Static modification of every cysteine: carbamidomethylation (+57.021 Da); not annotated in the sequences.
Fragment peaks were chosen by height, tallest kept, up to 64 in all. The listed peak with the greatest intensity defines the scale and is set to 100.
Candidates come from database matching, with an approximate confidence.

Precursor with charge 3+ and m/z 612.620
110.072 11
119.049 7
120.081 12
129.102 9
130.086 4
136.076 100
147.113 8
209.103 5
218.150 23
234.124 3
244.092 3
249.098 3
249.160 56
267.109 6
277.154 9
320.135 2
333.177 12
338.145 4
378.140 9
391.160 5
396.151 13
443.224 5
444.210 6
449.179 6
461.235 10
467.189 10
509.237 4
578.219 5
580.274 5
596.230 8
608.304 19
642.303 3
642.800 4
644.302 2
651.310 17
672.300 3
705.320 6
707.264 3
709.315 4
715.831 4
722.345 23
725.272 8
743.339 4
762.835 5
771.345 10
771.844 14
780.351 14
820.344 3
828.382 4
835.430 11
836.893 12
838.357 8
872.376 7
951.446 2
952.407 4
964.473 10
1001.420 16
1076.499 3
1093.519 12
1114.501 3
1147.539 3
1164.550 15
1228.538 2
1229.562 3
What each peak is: 136.076 (Y immonium), 249.160 (a2), 722.345 (y6), 218.150 (y2), 608.304 (y5), 651.310 (y11²⁺), 1001.420 (b8), 1164.550 (y10), 771.844 (y13-NH3²⁺), 780.351 (y13²⁺), 396.151 (internal EEH), 1093.519 (y9), 333.177 (y3), 836.893 (y14²⁺), 120.081 (F immonium), 110.072 (H immonium), 835.430 (y7), 771.345 (y13-H2O²⁺), 964.473 (y8), 467.189 (internal EEHA), 461.235 (y4), 378.140 (internal EEH-H2O), 129.102 (y1-H2O), 277.154 (b2), 147.113 (y1), 872.376 (b7), 705.320 (y6-NH3), 444.210 (y4-NH3), 267.109 (internal EH), 391.160 (internal FQD), 443.224 (y4-H2O), 209.103 (internal HA), 130.086 (y1-NH3), 642.800 (y11-NH3²⁺), 828.382 (y14-NH3²⁺), 715.831 (y12²⁺), 743.339 (b6), 509.237 (internal LEEH), 338.145 (internal EHA), 1114.501 (b9), 244.092 (internal QD), 672.300 (b5), 249.098 (internal EH-H2O), 642.303 (y11-H2O²⁺), 1228.538 (b10), 644.302 (a5), 320.135 (internal EHA-H2O)
Interpretation: YLEEHAEELNFQDAK (confident, 99%)
Modifications: none
Chemical formula: C81H118N20O29
Matched intensity: 87%
Backbone bonds with an ion: 14 of 14
Protein match: Protein-lysine methyltransferase METTL21C (METTL21C, Q5VZV1)
Protein positions: 101-115
Measured neutral mass: 1834.838 Da
Residues the ladder does not order: none

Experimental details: Biological source: Homo sapiens. Peptides were fragmented with HCD.